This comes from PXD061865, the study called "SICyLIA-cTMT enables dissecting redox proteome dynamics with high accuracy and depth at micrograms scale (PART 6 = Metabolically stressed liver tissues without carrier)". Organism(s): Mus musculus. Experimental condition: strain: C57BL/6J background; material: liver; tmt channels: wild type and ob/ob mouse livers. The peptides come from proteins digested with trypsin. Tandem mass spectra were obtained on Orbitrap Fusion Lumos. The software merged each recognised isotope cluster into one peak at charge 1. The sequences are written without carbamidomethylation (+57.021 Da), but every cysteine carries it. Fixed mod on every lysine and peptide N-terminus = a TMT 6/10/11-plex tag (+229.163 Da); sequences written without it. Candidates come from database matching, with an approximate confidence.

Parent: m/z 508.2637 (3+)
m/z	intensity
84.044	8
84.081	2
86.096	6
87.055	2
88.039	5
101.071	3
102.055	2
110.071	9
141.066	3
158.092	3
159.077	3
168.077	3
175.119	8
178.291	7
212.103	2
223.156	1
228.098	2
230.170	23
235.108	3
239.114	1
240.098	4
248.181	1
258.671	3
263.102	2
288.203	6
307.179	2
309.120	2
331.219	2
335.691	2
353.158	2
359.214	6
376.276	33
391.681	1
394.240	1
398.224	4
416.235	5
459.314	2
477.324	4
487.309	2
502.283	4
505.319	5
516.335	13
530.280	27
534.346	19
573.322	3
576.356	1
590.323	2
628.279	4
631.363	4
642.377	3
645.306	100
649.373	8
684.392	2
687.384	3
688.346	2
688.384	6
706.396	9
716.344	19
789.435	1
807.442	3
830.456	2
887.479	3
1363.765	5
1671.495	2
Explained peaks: 376.276 (y1 +K), 477.324 (y2 +T), 534.346 (y3 +G), 649.373 (y4 +D), 706.396 (y5 +G), 807.442 (y6 +T), 359.214 (b1 +E), 416.235 (b2 +G), 530.280 (b3 +N), 645.306 (b4 +D), 716.344 (b5 +A), 459.314 (y2-H2O), 516.335 (y3-H2O), 258.671 (y3-H2O++), 631.363 (y4-H2O), 688.384 (y5-H2O), 789.435 (y6-H2O), 398.224 (b2-H2O), 628.279 (b4-NH3), 331.219 (a1), 502.283 (a3), 688.346 (a5), 141.066 (internal TG-H2O), 159.077 (internal TG), 84.044 (imm. E-H2O), 87.055 (imm. N), 88.039 (imm. D), 102.055 (imm. E), 230.170 (cleaved tag)
Peptide: EGNDATGDGTK (99%)
PTMs: only the fixed ones
Elemental formula: C56[13C]8H105N15[15N]2O25
Calculated mass: 1521.7677 Da
Error: +1.1 ppm
Intensity explained: 76%
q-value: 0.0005
Order taken from the database: none